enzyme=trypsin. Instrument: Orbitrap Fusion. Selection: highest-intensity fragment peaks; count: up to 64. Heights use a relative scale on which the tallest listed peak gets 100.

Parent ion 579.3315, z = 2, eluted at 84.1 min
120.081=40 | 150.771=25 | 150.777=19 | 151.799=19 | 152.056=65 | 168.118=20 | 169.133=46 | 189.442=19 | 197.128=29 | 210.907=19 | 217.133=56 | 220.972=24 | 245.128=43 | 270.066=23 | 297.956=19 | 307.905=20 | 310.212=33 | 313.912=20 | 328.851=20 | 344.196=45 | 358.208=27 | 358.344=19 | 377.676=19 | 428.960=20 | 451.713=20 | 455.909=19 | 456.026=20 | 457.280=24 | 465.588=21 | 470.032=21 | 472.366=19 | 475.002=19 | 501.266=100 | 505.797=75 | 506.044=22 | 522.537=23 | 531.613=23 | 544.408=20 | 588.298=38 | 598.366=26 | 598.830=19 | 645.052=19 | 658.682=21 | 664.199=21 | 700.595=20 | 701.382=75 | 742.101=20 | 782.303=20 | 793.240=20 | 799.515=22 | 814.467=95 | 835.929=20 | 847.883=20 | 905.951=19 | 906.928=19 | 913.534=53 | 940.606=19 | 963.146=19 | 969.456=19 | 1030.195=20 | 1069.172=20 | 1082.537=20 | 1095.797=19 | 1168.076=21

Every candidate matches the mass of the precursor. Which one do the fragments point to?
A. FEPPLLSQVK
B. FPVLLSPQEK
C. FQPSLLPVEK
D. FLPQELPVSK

B - FPVLLSPQEK. Matched fragment ions of the b and y series: 1 for A, 9 for B, 1 for C and 2 for D.

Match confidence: 99%
Fragment ions: 501.266 -> y_4 | 814.467 -> y_7 | 505.797 -> y_9 2+ | 701.382 -> y_6 | 217.133 -> a_2 | 913.534 -> y_8 | 344.196 -> b_3 | 245.128 -> b_2 | 120.081 -> F immonium | 588.298 -> y_5 | 310.212 -> internal PVL | 457.280 -> b_4